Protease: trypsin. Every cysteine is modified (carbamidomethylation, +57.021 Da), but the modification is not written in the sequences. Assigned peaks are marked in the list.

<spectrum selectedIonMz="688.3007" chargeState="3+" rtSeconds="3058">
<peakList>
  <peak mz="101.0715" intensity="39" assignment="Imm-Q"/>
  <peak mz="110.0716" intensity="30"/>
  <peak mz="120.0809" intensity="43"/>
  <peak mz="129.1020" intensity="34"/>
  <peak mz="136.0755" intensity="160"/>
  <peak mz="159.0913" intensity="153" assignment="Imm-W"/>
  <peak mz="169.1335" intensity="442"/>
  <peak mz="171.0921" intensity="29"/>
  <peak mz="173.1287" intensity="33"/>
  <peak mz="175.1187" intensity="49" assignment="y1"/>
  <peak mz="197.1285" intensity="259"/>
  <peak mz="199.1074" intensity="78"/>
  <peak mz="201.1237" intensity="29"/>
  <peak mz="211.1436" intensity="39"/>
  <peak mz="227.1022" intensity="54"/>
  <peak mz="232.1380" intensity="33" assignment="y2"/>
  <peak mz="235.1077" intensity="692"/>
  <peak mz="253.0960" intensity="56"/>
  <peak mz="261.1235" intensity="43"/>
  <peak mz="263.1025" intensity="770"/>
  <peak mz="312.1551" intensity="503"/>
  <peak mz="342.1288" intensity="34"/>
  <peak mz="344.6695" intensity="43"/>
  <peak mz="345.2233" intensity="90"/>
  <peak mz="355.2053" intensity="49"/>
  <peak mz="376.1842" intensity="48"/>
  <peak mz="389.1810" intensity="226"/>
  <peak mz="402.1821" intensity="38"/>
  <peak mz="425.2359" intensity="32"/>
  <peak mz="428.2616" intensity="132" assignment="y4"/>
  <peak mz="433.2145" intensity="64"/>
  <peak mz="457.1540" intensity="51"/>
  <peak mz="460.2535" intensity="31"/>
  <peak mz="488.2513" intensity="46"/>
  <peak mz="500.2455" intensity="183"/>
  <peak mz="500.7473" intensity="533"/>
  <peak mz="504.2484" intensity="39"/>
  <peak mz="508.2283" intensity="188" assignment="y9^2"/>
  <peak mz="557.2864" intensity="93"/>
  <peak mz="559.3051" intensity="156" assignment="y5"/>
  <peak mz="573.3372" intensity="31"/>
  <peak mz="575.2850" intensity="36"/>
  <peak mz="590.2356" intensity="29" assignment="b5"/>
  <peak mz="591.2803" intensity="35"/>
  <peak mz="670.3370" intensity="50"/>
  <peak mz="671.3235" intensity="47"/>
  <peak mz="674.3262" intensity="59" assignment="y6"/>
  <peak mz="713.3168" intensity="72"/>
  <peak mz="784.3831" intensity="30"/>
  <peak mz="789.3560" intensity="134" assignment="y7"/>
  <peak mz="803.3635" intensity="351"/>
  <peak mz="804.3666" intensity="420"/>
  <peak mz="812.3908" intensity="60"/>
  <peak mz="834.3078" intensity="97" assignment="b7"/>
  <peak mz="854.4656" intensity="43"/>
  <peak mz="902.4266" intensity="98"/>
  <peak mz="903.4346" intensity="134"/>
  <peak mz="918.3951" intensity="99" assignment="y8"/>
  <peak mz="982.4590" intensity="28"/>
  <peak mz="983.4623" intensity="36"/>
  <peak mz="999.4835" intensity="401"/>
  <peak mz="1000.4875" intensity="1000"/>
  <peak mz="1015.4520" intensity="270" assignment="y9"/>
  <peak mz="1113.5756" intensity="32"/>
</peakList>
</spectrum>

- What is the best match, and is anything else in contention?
  WM(ox)QGAEDLTPEDDMPVGR, probability 99%

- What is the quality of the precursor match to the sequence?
  Calculation gives m/z 688.2997, hence an error of +1.5 ppm.

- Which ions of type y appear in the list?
  y1, y2, y4, y5, y6, y7, y8 and y9.

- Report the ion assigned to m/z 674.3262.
  The signal at m/z 674.3262 corresponds to y6, namely the last 6 residues (DMPVGR), charge 1+.